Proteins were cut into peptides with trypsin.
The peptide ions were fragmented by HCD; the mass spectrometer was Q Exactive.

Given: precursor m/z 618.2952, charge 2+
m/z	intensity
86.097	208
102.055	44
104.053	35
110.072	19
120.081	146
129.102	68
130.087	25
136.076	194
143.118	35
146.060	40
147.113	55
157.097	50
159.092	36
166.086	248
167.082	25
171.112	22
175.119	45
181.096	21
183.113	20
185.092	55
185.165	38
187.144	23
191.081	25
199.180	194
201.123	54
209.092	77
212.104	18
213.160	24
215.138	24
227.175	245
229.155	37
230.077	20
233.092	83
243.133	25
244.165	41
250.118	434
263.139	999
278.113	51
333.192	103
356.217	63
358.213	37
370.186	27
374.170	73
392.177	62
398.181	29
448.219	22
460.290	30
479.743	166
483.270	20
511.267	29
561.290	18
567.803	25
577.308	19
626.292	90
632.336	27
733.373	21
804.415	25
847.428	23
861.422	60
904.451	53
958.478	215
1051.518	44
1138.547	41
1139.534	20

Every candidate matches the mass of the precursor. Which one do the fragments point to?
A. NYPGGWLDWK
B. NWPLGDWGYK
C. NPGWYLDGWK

Answer: A

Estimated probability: 99%
What each peak is:
immonium L/I 86.10
y1-H2O 129.10
y1-NH3 130.09
immonium Y 136.08
y1 147.11
immonium W 159.09
PGG internal 212.10
a2 250.12
b2 278.11
y2 333.19
PGGW internal 398.18
y3 448.22
y8++ 479.74
PGGWL internal 511.27
PGGWLD internal 626.29
y7 861.42
y8 958.48